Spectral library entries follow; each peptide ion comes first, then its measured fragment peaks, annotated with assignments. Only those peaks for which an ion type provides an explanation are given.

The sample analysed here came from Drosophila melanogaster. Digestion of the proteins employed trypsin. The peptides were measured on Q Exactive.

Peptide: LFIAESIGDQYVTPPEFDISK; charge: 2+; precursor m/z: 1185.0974
120.081: 2 [immonium F]
233.164: 5 [a2+]
234.144: 2 [y2+]
261.159: 14 [b2+]
314.171: 4 [int(IAE)]
324.154: 1 [int(PPE)]
329.222: 2 [y3-H2O+]
374.244: 3 [b3+]
445.279: 3 [b4+]
461.237: 6 [int(FIAE)]
462.253: 4 [y4+]
586.252: 11 [int(PPEFD)]
609.321: 5 [y5+]
643.344: 2 [b6-H2O+]
661.353: 4 [b6+]
835.420: 8 [y7+]
914.455: 6 [y8-H2O+]
932.472: 100 [y8+]
1033.521: 31 [y9+]
1132.575: 5 [y10+]
1295.637: 6 [y11+]
1595.777: 7 [y14+]
Assignment confidence: 0.98

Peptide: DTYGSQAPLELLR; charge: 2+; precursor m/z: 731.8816
136.076: 55 [immonium Y]
175.119: 11 [y1+]
189.087: 7 [a2+]
199.072: 6 [b2-H2O+]
217.082: 10 [b2+]
362.135: 7 [b3-H2O+]
401.286: 7 [y3+]
740.468: 100 [y6+]
811.504: 49 [y7+]
922.538: 6 [y8-NH3+]
939.565: 20 [y8+]
1026.605: 21 [y9+]
1083.620: 49 [y10+]
Assignment confidence: 0.99

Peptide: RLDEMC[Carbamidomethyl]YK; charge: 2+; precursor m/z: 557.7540
129.102: 100 [y1-H2O+]
130.087: 37 [y1-NH3+]
133.043: 8 [immonium C(cam)]
136.076: 56 [immonium Y]
147.112: 38 [y1+]
310.174: 12 [y2+]
385.219: 8 [b3+]
645.305: 13 [b5+]
805.342: 12 [b6+]
Assignment confidence: 0.95